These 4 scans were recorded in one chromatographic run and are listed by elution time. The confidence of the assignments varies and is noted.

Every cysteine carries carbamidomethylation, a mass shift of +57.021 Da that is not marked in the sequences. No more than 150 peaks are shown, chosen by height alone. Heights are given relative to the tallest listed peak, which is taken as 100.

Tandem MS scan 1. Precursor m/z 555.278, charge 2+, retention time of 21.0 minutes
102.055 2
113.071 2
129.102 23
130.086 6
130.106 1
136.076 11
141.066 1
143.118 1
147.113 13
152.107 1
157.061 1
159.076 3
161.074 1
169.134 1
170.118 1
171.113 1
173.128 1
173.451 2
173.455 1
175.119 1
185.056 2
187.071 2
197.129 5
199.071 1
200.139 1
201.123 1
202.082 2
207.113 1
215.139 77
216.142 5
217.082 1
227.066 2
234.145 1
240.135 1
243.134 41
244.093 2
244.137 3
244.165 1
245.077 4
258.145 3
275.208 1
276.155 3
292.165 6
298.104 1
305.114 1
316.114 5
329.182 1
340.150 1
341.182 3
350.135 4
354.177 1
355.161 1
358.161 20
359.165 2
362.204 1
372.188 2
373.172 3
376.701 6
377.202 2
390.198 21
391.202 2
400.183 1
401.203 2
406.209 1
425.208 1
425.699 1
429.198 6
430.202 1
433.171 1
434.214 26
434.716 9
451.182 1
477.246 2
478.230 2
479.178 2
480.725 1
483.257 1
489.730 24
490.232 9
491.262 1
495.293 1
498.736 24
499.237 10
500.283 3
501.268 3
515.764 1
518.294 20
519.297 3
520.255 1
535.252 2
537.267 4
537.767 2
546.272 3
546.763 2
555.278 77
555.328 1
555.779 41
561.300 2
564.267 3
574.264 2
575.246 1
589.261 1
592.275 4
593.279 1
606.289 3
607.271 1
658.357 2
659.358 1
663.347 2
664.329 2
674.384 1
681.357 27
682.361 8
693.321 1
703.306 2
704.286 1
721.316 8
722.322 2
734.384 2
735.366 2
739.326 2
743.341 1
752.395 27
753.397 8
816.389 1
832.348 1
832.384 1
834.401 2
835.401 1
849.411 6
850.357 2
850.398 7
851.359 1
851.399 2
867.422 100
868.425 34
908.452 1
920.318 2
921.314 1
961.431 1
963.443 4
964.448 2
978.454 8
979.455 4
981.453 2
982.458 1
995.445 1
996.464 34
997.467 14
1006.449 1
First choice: TGFQASELEK (60%); else none of these (40%)
Precursor neutral mass: 1108.541 Da
Peak identities:
m/z 147.113: y1
m/z 276.155: y2
m/z 159.076: b2
m/z 592.275: b6
m/z 721.316: b7
m/z 834.401: b8
m/z 963.443: b9
m/z 129.102: y1-18
m/z 130.086: y1-17
m/z 258.145: y2-18
m/z 141.066: b2-18
m/z 574.264: b6-18
m/z 575.246: b6-17
m/z 703.306: b7-18
m/z 704.286: b7-17
m/z 816.389: b8-18
m/z 693.321: a7
m/z 546.272: prec-18^2+
m/z 546.763: prec-17^2+
m/z 555.278: prec^2+
m/z 102.055: immonium E
m/z 130.106: y1-18 M+1
m/z 555.779: prec^2+ M+1
m/z 593.279: b6 M+1
m/z 722.322: b7 M+1
m/z 835.401: b8 M+1
m/z 964.448: b9 M+1
Looks chimeric with: ISSM[+15.9949]IAQGASK (2+), giving b2 201.123, y2 234.145, y4 362.204, y6 561.300, y7 674.384, y9 908.452

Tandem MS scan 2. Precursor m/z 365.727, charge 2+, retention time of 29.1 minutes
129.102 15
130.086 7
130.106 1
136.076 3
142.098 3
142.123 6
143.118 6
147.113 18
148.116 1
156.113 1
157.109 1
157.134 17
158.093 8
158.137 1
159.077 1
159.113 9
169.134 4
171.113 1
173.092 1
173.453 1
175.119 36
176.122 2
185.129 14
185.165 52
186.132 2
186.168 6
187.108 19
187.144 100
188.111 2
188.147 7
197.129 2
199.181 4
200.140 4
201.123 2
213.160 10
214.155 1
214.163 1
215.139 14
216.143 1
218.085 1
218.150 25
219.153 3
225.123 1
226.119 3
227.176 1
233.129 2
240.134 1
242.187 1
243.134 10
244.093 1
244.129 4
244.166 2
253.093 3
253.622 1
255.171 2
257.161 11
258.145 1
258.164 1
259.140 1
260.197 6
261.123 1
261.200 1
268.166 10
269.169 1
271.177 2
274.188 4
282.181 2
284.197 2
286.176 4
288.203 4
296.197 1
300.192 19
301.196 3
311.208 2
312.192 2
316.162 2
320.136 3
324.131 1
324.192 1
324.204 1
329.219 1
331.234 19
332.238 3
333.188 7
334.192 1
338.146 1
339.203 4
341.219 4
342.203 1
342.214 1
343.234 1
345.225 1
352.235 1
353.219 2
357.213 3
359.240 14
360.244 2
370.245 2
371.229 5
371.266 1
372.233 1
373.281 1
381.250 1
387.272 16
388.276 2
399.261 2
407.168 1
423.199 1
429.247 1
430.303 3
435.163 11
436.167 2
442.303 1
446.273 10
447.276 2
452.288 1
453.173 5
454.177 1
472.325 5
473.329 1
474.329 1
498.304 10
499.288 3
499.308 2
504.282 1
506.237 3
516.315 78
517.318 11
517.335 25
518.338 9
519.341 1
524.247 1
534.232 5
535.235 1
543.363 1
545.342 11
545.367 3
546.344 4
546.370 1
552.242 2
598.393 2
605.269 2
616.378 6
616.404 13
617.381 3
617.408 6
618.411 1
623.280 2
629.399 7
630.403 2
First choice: unidentified
Precursor neutral mass: 729.439 Da
A peptide near this m/z would explain some peaks: LVSVLAK (2+), giving y1 147.113, b2 213.160, y2 218.150, b3 300.192, y3 331.234, b4 399.261, y4 430.303, y5 517.335, y6 616.404

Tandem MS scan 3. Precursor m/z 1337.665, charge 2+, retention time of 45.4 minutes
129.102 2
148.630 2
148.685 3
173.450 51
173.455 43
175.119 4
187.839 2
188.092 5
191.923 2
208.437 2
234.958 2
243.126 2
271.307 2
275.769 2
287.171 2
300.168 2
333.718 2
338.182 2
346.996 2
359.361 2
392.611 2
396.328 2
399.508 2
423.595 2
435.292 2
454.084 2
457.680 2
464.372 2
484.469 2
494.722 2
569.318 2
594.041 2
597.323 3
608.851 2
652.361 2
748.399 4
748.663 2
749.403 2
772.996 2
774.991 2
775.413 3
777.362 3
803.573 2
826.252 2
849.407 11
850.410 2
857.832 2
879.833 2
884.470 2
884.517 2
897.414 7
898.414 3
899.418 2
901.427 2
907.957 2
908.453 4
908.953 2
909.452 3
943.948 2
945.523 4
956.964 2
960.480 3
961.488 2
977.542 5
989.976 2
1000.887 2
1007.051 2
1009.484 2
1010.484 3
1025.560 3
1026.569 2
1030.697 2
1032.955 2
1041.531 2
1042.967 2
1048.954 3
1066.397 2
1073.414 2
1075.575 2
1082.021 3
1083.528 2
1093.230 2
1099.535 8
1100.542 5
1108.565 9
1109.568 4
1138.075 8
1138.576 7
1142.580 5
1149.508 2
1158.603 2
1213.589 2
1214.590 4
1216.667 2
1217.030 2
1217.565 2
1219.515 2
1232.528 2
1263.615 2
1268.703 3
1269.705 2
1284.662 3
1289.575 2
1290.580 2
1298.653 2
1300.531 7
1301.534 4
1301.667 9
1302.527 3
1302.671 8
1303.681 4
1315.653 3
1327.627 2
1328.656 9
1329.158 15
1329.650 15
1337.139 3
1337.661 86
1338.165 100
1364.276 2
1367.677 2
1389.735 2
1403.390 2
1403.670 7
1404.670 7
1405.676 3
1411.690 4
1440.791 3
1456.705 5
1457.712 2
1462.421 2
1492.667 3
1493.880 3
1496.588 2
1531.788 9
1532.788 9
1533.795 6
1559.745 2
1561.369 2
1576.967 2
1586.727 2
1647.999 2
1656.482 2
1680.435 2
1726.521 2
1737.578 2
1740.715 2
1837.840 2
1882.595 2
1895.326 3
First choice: no reliable match
Precursor neutral mass: 2673.315 Da

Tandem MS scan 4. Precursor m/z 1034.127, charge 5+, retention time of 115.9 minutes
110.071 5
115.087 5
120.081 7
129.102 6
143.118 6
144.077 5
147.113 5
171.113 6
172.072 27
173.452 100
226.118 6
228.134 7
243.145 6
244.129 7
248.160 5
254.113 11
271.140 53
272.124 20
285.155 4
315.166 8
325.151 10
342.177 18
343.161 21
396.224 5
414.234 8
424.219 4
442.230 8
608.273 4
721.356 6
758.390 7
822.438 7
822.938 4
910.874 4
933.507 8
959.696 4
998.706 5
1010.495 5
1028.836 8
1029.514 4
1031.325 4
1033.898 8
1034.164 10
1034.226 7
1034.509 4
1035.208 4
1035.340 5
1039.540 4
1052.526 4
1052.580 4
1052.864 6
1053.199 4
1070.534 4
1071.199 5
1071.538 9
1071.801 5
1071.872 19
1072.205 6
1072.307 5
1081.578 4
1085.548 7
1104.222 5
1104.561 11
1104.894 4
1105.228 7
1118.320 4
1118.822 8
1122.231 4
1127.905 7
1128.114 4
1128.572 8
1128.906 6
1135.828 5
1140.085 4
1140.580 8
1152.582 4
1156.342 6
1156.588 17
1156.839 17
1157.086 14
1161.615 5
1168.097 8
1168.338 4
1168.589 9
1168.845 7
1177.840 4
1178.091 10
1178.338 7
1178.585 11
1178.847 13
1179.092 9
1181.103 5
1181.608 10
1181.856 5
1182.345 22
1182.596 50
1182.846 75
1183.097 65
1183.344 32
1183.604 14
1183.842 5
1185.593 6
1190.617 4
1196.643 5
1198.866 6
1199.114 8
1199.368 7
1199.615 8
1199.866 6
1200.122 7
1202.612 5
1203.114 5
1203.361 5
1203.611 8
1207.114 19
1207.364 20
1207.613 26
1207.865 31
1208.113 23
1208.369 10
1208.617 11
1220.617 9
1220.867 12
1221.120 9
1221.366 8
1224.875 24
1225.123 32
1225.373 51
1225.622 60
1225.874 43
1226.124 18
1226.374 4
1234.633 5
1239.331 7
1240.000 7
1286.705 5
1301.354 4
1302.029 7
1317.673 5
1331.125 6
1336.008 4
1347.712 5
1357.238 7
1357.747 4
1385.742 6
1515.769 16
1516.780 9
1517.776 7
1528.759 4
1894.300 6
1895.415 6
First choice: unassigned
Precursor neutral mass: 5165.599 Da

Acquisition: Organisms in this study: Sulfurospirillum multivorans and Sulfurospirillum cavolei NBRC 109482. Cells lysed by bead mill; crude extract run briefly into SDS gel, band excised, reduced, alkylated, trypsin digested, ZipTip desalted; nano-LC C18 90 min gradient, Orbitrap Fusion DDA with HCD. Experimental condition: material: cells; extract: crude extract, short SDS gel cleanup. Cleavage enzyme: trypsin. Acquisition details: instrument Orbitrap Fusion, fragmentation HCD.